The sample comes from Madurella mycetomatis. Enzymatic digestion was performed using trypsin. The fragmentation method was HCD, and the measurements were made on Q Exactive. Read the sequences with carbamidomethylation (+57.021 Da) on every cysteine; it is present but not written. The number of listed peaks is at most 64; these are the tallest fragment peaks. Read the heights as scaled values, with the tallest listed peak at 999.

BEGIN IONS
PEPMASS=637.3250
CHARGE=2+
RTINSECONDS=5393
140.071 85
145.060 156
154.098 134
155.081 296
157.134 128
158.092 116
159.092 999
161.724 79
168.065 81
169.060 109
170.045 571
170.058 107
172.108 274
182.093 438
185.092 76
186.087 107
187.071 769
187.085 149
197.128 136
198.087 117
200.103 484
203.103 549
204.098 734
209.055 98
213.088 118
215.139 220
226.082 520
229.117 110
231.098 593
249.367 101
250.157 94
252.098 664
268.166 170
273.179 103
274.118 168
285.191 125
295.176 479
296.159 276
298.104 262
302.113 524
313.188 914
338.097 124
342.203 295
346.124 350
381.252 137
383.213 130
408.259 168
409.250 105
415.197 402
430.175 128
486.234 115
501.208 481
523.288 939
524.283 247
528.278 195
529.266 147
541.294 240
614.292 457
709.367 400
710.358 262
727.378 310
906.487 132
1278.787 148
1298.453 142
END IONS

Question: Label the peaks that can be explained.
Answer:
- immonium W, 159.09
- b5-H2O, 523.29
- b3, 313.19
- y2-NH3, 187.07
- y2, 204.10
- internal TE, 231.10
- internal TE-CO, 203.10
- internal DW, 302.11
- b2, 200.10
- b3-H2O, 295.18
- b2-H2O, 182.09
- internal IDW, 415.20
- b6-H2O, 709.37
- b6, 727.38
- internal IID, 342.20
- b3-NH3, 296.16
- a2, 172.11
- b6-NH3, 710.36
- b5, 541.29
- internal IT, 215.14
- internal IIDW, 528.28
- internal DW-CO, 274.12
- b4-H2O, 408.26
- y5-H2O, 529.27
- internal IT-H2O, 197.13
- a3, 285.19
- internal TE-H2O, 213.09
- internal ID, 229.12
- y2-H2O, 186.09
- b4-NH3, 409.25

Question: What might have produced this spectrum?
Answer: {"QAIIDWITENA": 0.99}

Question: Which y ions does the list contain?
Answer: y2.

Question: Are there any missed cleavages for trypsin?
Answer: Missed cleavages: none.